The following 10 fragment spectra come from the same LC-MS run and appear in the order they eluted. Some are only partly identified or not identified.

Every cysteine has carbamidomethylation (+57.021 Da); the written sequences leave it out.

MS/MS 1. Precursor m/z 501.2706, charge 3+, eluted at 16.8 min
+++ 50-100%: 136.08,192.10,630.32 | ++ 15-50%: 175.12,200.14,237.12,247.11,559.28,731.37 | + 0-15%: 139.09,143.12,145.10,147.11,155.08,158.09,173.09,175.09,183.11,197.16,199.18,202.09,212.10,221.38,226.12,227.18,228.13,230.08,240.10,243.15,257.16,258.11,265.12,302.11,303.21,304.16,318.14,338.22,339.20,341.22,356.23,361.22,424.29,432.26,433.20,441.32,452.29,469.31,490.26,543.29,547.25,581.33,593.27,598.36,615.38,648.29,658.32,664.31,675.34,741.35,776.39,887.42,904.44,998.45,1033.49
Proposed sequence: unidentified
Precursor neutral mass: 1500.790 Da

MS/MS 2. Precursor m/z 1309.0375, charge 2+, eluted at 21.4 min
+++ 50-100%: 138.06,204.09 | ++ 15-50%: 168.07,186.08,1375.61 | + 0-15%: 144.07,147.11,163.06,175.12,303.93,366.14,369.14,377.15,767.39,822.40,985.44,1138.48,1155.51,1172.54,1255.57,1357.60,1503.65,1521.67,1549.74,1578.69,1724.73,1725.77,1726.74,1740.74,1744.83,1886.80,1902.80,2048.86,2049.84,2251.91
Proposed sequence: no confident match
Precursor neutral mass: 2616.060 Da

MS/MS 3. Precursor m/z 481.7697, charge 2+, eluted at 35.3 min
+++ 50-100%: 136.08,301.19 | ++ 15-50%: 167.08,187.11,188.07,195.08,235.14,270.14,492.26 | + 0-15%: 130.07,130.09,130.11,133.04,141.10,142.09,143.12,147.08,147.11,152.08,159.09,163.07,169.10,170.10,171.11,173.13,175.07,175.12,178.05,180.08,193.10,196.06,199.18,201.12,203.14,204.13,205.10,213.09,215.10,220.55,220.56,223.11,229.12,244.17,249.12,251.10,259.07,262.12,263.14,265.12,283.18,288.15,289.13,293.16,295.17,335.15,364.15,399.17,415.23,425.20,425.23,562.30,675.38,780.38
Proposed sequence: not identified
Precursor neutral mass: 961.525 Da

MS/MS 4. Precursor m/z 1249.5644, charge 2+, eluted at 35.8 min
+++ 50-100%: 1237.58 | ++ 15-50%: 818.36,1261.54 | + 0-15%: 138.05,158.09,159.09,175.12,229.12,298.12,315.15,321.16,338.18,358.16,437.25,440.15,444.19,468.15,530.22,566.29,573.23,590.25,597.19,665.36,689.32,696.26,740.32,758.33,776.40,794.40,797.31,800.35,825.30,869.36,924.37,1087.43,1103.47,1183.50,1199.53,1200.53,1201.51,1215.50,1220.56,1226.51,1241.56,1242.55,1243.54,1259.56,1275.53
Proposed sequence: not identified
Precursor neutral mass: 2497.114 Da

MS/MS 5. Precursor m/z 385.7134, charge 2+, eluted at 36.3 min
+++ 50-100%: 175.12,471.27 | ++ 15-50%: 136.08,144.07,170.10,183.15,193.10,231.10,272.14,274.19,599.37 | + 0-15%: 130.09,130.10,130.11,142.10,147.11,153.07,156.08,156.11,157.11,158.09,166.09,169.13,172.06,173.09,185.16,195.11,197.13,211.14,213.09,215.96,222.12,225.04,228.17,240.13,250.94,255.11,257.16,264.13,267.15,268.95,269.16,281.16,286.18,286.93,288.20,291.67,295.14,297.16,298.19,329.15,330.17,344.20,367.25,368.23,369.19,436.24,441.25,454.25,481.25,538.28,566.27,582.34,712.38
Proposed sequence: unidentified
Precursor neutral mass: 769.412 Da

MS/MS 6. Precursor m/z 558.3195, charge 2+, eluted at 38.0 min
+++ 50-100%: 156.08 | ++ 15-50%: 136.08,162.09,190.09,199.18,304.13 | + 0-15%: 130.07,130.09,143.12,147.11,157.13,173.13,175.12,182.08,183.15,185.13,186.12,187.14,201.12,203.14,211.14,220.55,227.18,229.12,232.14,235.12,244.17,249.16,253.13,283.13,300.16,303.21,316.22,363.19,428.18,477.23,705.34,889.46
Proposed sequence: IIAIDINSEK
Chance of being right: 85%
Other contenders: other [15%]
Formula: C49H86N12O17 | Error: +0.9 ppm | Bonds covered: 5 of 9 | Precursor neutral mass: 1114.624 Da
Matched peaks: 130.09 = y1-NH3; 147.11 = y1; 199.18 = a2; 227.18 = b2; 363.19 = y3; 477.23 = y4; 705.34 = y6; 889.46 = y8

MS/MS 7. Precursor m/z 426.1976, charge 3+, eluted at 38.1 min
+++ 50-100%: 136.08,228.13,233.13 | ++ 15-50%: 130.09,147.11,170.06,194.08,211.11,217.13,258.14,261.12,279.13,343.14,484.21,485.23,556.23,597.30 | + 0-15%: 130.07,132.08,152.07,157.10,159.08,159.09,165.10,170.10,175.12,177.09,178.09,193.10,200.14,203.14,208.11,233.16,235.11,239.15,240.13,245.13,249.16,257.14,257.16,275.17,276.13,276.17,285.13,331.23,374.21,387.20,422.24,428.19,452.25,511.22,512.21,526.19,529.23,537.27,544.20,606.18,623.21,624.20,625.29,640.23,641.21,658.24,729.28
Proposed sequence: unknown
Precursor neutral mass: 1275.571 Da

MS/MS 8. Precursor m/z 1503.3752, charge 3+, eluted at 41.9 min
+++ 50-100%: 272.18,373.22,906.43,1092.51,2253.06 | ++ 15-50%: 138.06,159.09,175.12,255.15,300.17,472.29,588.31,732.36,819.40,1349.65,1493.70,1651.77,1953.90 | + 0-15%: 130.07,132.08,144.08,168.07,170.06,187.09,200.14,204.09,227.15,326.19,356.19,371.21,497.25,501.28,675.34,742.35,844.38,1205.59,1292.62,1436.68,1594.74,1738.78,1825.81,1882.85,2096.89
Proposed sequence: unknown
Precursor neutral mass: 4507.104 Da

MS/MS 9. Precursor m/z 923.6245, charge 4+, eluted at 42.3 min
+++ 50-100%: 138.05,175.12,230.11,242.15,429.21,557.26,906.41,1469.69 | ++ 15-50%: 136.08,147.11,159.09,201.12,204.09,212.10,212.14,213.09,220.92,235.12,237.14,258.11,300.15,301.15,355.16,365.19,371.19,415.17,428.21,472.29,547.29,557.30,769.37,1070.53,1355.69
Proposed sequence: unassigned
Precursor neutral mass: 3690.469 Da

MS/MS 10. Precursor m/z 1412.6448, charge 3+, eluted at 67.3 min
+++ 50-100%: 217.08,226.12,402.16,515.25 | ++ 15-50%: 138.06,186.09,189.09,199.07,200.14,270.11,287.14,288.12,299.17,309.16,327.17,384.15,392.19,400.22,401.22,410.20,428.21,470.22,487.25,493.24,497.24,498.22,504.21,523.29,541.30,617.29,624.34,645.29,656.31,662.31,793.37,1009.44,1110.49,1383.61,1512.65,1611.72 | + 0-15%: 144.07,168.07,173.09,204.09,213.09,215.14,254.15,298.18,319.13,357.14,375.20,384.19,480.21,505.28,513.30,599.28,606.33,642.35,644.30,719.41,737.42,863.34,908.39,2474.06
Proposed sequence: DTANLFPQTTLTLSMQPDTEGTFDVECLTTDHYTGGMK
Chance of being right: 90%
Formula: C181H279N45O66S3 | Error: +2.5 ppm | Bonds covered: 16 of 37 | Precursor neutral mass: 4234.913 Da
Matched peaks: 173.09 = internal TA; 186.09 = internal AN; 189.09 = a2; 199.07 = b2-H2O; 213.09 = internal PD; 215.14 = internal TL; 217.08 = b2; 226.12 = internal PQ; 270.11 = b3-H2O; 287.14 = internal TAN; 288.12 = b3; 299.17 = internal ANL; 309.16 = internal PQT-H2O; 327.17 = internal PQT; 375.20 = internal NLF; 384.15 = b4-H2O; 392.19 = y4; 400.22 = internal TANL; 402.16 = b4; 428.21 = internal PQTT; 487.25 = a5; 493.24 = y5; 497.24 = b5-H2O; 498.22 = b5-NH3; 504.21 = internal ECLT; 515.25 = b5; 541.30 = internal PQTTL; 642.35 = internal PQTTLT; 644.30 = b6-H2O; 645.29 = b6-NH3; 656.31 = y6; 662.31 = b6; 793.37 = y7; 908.39 = y8; 1009.44 = y9; 1110.49 = y10; 1383.61 = y12; 1512.65 = y13; 1611.72 = y14; 2474.06 = y22

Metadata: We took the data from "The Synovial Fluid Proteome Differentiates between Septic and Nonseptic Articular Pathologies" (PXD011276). The sample was prepared from Equus caballus. Synovial fluid treated with hyaluronidase, low-abundance proteins enriched with ProteoMiner beads, on-bead trypsin digestion with RapiGest; nano-LC C18 2 h gradient, Q Exactive HF positive DDA top12 HCD; Progenesis QI label-free quantification. Proteins were cut into peptides with trypsin.